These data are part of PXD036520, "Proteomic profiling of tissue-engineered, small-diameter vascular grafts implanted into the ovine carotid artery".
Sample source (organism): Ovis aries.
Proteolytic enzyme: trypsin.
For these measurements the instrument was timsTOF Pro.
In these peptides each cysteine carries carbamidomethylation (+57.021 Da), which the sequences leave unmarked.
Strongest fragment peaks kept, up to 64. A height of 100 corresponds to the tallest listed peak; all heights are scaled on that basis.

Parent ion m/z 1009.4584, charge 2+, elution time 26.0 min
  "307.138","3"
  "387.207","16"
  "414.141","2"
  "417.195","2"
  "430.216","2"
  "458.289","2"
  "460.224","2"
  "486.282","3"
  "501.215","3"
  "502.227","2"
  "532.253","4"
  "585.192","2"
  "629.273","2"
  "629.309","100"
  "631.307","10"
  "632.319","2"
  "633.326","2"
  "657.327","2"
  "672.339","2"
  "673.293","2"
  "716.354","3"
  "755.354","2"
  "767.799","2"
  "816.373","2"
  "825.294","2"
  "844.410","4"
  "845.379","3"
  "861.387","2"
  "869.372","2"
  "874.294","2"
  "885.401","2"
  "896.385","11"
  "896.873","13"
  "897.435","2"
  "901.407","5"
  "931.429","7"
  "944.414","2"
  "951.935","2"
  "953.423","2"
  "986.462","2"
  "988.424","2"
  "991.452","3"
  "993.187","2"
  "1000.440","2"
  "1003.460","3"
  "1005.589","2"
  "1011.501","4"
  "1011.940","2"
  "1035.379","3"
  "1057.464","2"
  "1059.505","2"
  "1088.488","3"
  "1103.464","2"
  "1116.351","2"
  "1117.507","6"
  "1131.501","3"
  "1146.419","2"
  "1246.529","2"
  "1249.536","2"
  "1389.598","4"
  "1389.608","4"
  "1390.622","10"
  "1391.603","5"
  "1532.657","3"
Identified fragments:
- y2 +CK, 307.138
- y4 +PQ, 532.253
- y5 +P, 629.309
- y7 +SQ, 844.410
- y8 +S, 931.429
- y9 +W, 1117.507
- y10 +E, 1246.529
- y13 +GND, 1532.657
- y14 2+ +V, 816.373
- y15 2+ +C, 896.385
- b3 +LIC, 387.207
- b4 +V, 486.282
- b6 +GN, 657.327
- b8 +DE, 901.407
- b12, 1389.608
- y16-NH3 2+, 944.414
- precursor-H2O 2+, 1000.440
Hits: {"LICVGNDEWSSQPPQCK": "99%"}
Monoisotopic mass: 2016.9033 Da; Matched intensity: 57%; Backbone bonds with an ion: 11 of 16; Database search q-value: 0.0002; Order not shown by the fragments: G5-N6, S11-Q12, P14-Q15, C16-K17